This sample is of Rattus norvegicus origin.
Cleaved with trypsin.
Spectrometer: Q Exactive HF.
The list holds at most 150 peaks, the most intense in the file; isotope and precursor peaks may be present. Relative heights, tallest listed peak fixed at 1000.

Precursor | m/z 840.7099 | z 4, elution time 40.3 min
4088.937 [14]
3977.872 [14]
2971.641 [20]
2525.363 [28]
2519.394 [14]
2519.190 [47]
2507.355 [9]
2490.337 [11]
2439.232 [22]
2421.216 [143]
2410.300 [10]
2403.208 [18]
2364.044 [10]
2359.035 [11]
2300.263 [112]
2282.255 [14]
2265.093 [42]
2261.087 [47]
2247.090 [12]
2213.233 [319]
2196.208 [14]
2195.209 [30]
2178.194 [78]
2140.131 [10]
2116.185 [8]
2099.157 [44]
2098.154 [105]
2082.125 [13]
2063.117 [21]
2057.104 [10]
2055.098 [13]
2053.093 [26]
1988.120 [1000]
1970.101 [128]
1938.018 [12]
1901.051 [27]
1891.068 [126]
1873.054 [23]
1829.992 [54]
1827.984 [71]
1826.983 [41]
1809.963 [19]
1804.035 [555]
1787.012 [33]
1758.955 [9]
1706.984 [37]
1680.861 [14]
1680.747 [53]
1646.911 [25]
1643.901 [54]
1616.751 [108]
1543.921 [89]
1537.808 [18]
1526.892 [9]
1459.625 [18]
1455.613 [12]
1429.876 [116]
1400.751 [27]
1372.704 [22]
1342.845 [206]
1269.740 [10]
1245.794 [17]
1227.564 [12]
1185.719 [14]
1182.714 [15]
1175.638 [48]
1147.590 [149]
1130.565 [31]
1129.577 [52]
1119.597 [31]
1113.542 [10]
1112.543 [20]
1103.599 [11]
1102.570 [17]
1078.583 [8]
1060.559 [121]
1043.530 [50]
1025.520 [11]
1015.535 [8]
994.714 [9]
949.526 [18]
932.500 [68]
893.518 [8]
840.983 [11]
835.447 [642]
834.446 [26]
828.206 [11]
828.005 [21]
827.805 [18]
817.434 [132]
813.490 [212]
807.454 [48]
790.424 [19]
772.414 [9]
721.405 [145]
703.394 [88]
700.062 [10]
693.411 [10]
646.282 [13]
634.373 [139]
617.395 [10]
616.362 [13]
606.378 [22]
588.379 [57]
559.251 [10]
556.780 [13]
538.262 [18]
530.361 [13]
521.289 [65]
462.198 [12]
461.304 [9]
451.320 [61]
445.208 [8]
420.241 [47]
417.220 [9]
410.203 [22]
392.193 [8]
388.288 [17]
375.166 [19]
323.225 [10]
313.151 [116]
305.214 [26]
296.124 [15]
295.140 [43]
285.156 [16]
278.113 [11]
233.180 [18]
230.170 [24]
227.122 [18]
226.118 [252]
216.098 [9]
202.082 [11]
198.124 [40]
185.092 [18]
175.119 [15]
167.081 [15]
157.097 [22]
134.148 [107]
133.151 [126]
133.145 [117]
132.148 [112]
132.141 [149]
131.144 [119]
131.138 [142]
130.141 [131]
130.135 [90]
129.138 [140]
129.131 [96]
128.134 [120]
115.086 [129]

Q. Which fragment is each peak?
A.
128.134  tag reporter
129.131  tag reporter
129.138  tag reporter
130.135  tag reporter
130.141  tag reporter
131.138  tag reporter
131.144  tag reporter
132.141  tag reporter
132.148  tag reporter
133.145  tag reporter
133.151  tag reporter
134.148  tag reporter
157.097  int(SP-CO)
167.081  int(SP-H2O)
185.092  int(SP)
198.124  int(PQ-CO)
202.082  int(SN)
216.098  int(QS)
226.118  int(PQ)
227.122  int(PQ) 13C
278.113  int(YN)
295.140  int(PQS-H2O)
305.214  tag ion
313.151  int(PQS)
375.166  int(PYN)
410.203  int(PQSP)
420.241  b1
445.208  int(PSPY)
451.320  y1
462.198  int(SPYN)
521.289  b2
530.361  int(PK(+304.21))
538.262  int(PQSPQ)
559.251  int(PSPYN)
588.379  y2
606.378  a3
616.362  b3-H2O
617.395  int(SPK(+304.21))
634.373  b3
646.282  int(PSPYNS)
693.411  a4
703.394  b4-H2O
721.405  b4
807.454  a5
813.490  y4
817.434  b5-H2O
835.447  b5
893.518  y10-H2O++
932.500  b6
1043.530  b7-NH3
1060.559  b7
1119.597  a8
1129.577  b8-H2O
1130.565  b8-NH3
1147.590  b8
1245.794  y5
1342.845  y6
1372.704  b10
1429.876  y7
1526.892  y8-NH3
1543.921  y8
1706.984  y9
1787.012  y10-NH3
1804.035  y10
1873.054  y11-H2O
1891.068  y11
1970.101  y12-H2O
1988.120  y12
2098.154  y13-H2O
2099.157  y13-H2O 13C
2116.185  y13
2195.209  y14-H2O
2196.208  y14-H2O 13C
2213.233  y14
2282.255  y15-H2O
2300.263  y15
2410.300  y16-H2O
2507.355  y17-H2O
2525.363  y17

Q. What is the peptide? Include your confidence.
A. (+304.21)-DTLSNPQSPQPSPYNSPK(+304.21)PQHK(+304.21) - secure

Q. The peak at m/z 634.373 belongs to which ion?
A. The peak at m/z 634.373 is assigned to b3, which represents the first 3 residues (DTL), charge 1+.

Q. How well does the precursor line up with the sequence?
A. By calculation the m/z is 840.7096, which means an error of +0.4 ppm.

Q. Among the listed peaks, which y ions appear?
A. y1, y2, y4, y5, y6, y7, y8, y9, y10, y11, y12, y13, y14, y15 and y17.

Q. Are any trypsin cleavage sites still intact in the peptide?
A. None.